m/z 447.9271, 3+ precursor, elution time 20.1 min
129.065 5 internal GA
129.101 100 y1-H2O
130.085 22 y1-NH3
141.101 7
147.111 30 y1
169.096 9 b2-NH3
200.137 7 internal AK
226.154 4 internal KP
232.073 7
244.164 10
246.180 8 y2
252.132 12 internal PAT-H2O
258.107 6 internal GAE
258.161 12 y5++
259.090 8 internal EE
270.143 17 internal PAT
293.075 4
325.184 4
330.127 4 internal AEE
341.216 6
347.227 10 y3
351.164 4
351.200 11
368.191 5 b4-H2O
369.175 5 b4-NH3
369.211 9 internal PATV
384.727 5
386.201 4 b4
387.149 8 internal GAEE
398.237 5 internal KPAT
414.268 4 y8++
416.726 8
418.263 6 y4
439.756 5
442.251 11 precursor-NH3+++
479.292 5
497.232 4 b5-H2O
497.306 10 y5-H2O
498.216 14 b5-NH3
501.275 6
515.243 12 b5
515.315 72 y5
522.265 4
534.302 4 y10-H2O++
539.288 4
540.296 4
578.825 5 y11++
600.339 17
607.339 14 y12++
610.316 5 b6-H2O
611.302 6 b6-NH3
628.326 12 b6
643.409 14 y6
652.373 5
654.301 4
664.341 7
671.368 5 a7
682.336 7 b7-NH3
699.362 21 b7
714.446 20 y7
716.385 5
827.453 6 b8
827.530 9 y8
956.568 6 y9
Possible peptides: {"KGAEELAKPATVK": "secure"}
Error: -5.1 ppm | Bonds covered: 11 of 12 | Protein match: TPR repeat-containing protein (Fjoh_0488, A5FMN9) | Species: Flavobacterium johnsoniae | Order not fixed by the main ion series: A3-E4

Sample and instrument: This sample is of Flavobacterium johnsoniae UW101 origin. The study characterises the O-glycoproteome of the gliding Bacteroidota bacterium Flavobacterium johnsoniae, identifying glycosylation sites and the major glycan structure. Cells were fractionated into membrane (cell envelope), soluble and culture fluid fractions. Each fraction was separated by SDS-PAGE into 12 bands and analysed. The sample was digested using trypsin. Note that the instrument was Orbitrap Fusion Lumos.